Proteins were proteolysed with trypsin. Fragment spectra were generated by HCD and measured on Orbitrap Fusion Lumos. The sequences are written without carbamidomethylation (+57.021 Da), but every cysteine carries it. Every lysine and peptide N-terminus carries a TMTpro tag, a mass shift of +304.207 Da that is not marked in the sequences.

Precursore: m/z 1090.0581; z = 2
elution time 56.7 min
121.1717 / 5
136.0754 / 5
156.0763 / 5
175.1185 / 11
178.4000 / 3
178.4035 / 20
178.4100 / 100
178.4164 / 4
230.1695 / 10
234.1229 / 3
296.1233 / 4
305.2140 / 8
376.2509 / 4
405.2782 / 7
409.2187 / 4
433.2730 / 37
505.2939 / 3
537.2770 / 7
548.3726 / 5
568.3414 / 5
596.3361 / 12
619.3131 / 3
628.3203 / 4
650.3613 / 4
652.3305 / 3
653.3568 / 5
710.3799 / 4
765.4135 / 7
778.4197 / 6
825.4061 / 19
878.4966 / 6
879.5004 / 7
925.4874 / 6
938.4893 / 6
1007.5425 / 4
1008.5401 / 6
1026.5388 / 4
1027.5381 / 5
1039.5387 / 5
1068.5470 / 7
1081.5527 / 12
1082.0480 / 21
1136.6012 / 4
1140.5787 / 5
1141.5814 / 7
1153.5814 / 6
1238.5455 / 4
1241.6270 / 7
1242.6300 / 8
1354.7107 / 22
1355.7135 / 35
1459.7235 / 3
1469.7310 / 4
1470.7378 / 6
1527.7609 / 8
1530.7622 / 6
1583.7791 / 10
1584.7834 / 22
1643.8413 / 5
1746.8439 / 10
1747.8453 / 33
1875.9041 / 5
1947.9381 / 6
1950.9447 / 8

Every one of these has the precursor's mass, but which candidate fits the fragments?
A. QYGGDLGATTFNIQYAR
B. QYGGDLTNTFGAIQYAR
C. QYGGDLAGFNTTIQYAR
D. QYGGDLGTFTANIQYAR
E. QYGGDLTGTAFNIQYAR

QYGGDLTNTFGAIQYAR (B). A count of matched b and y ions gives 15 for A, 21 for B, 15 for C, 15 for D and 17 for E.

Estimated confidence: near certain
Ion assignments: 175.1185 [y1], 409.2187 [y3], 537.2770 [y4], 650.3613 [y5], 778.4197 [y7], 925.4874 [y8], 1026.5388 [y9], 1140.5787 [y10], 1241.6270 [y11], 1354.7107 [y12], 1469.7310 [y13], 1583.7791 [y15], 1746.8439 [y16], 433.2730 [b1], 596.3361 [b2], 653.3568 [b3], 710.3799 [b4], 825.4061 [b5], 938.4893 [b6], 1039.5387 [b7], 1153.5814 [b8], 405.2782 [a1], 568.3414 [a2], 1081.5527 [precursor-NH3++], 136.0754 [Y immonium], 305.2140 [whole tag], 1027.5381 [y9 13C], 1082.0480 [precursor-NH3++ 13C], 1141.5814 [y10 13C], 1242.6300 [y11 13C], 1355.7135 [y12 13C], 1470.7378 [y13 13C]